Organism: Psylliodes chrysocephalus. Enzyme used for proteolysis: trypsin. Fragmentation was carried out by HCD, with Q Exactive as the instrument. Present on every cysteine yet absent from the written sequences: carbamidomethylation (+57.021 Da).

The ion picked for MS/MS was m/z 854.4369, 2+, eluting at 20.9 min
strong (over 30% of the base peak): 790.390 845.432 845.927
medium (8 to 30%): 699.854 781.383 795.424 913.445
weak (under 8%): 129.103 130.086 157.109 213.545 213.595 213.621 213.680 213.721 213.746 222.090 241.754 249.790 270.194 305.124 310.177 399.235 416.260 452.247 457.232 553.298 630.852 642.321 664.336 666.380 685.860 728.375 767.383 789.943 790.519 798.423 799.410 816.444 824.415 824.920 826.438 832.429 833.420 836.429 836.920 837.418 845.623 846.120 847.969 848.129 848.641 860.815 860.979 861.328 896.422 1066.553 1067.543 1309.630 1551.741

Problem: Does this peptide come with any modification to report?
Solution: No, nothing to report.

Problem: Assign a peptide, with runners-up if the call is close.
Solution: RLENERDELTAAYK
Estimated confidence: near certain, 99%

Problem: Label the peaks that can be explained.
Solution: {"y1-H2O": 129.10, "y1-NH3": 130.09, "b2": 270.19, "y2": 310.18, "b3": 399.24, "y4": 452.25, "b7^2": 457.23, "y5": 553.30, "b5": 642.32, "b11^2": 664.34, "y6": 666.38, "b12^2": 699.85, "y13-H2O^2": 767.38, "b13^2": 781.38, "y7": 795.42, "b6": 798.42, "precursor-H2O^2": 845.43, "precursor-NH3^2": 845.93, "b7-NH3": 896.42, "b7": 913.45, "y9": 1066.55, "y11": 1309.63}

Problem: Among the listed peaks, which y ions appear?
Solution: y2, y4, y5, y6, y7, y9 and y11.